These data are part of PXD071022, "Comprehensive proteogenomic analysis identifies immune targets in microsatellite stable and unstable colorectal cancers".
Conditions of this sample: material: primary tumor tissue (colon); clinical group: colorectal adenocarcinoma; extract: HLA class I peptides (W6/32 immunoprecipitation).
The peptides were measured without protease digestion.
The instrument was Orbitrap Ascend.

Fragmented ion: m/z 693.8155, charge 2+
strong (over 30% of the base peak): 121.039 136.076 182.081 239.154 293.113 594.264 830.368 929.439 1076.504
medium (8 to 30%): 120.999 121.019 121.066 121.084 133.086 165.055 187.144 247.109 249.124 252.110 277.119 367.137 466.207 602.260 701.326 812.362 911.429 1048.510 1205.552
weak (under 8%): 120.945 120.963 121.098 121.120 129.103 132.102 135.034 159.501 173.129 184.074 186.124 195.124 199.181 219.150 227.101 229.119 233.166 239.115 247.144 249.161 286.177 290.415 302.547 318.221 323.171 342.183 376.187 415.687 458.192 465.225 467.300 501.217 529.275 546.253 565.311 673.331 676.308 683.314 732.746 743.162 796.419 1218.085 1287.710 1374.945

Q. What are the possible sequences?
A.
1. HTFSEVEVFEY: very high, 99%

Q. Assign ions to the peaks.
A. 136.076: imm. Y, 182.081: y1, 219.150: internal VF-CO, 229.119: internal EV, 239.115: b2, 247.144: internal VF, 249.124: internal TF, 277.119: internal FE, 293.113: y2-H2O, 376.187: internal EVF, 415.687: b7²⁺, 458.192: y3, 465.225: b8²⁺, 602.260: b5, 673.331: a6, 683.314: b6-H2O, 701.326: b6, 812.362: b7-H2O, 830.368: b7, 911.429: b8-H2O, 929.439: b8, 1048.510: a9, 1076.504: b9, 1205.552: b10

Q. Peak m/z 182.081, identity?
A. The peak at m/z 182.081 is the ion y1, which here means the last residue (Y), charge 1+.

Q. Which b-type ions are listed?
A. b2, b5, b6, b7, b8, b9 and b10.